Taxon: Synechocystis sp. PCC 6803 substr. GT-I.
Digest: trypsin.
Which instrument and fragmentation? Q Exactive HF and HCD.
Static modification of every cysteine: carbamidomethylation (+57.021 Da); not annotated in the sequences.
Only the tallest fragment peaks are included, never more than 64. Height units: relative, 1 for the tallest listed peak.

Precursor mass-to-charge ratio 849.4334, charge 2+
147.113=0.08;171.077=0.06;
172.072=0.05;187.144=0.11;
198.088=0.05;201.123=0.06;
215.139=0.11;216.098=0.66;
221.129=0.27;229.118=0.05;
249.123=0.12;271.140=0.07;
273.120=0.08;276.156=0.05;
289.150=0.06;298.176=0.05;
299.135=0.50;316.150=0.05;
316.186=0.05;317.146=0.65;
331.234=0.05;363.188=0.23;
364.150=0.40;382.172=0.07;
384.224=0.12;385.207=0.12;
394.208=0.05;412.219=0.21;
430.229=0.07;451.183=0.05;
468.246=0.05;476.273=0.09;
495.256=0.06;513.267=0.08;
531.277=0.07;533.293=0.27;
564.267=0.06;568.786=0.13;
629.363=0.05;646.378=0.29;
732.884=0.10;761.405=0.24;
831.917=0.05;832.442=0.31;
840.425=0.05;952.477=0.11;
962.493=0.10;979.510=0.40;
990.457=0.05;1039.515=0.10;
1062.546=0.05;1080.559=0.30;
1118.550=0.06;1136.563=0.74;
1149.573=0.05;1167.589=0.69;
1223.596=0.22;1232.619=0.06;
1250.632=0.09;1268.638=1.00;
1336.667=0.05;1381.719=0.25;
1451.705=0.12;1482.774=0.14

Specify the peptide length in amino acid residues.
Peptide length = 16 residues.

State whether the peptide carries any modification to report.
No.

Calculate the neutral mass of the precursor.
The m/z less the proton mass (1.00728), all multiplied by 2, is 1696.852 Da.

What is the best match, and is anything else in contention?
TNTLTSTFADLGLSEK
Probability: 0.99

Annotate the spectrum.
147.113 y(1)
276.156 y(2)
363.188 y(3)
476.273 y(4)
533.293 y(5)
646.378 y(6)
761.405 y(7)
832.442 y(8)
979.510 y(9)
1080.559 y(10)
1167.589 y(11)
1268.638 y(12)
1381.719 y(13)
1482.774 y(14)
216.098 b(2)
317.146 b(3)
430.229 b(4)
531.277 b(5)
962.493 y(9)-NH3
1062.546 y(10)-H2O
1149.573 y(11)-H2O
1250.632 y(12)-H2O
732.884 y(14)-H2O^2+
198.088 b(2)-H2O
299.135 b(3)-H2O
412.219 b(4)-H2O
513.267 b(5)-H2O
289.150 a(3)
840.425 p-H2O^2+
187.144 internal TL-CO
201.123 internal LS
215.139 internal TL
221.129 internal TF-CO
229.118 internal DL
249.123 internal TF
298.176 internal TLT-H2O
316.186 internal TLT

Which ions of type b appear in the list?
b2, b3, b4 and b5.